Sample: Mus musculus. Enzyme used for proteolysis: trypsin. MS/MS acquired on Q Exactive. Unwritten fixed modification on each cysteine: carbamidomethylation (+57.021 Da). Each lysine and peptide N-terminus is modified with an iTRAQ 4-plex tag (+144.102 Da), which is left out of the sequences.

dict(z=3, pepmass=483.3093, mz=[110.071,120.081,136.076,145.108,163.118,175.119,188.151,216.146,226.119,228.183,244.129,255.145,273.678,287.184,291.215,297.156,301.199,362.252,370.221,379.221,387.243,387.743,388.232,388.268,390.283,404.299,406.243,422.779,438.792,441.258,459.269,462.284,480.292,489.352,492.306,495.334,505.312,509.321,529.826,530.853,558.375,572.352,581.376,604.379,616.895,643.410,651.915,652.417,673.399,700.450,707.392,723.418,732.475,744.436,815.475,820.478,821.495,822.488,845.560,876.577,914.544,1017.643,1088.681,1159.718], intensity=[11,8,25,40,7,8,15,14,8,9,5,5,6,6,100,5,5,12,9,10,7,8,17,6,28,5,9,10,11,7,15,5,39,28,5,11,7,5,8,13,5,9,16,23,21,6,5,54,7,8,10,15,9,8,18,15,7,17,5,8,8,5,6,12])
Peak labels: 291.215 -> y1 +K, 390.283 -> y2 +V, 489.352 -> y3 +V, 604.379 -> y4 +D, 876.577 -> y5 +K, 438.792 -> y5²⁺, 495.334 -> y6²⁺ +L, 530.853 -> y7²⁺ +A, 581.376 -> y8²⁺ +T, 616.895 -> y9²⁺ +A, 216.146 -> b1 +A, 287.184 -> b2 +A, 388.232 -> b3 +T, 459.269 -> b4 +A, 572.352 -> b5 +L, 422.779 -> b6²⁺ +K, 480.292 -> b7²⁺ +D, 529.826 -> b8²⁺ +V, 370.221 -> b3-H2O, 441.258 -> b4-H2O, 188.151 -> a1, 226.119 -> int(ATA-H2O), 244.129 -> int(ATA), 558.375 -> int(TALK), 145.108 -> cleaved tag
Potential peptides:
1. AATALKDVVK 99%
PTMs: only the fixed ones
Elemental formula: C57[13C]9H118N15[15N]3O17
Calculated mass: 1446.9135 Da
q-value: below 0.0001
Protein match: Protein disulfide-isomerase A6 (Pdia6, Q922R8)
Location: 68-77
Protein's organism: Mus musculus
Observed mass: 1446.906 Da
Residues whose order the peaks leave open: none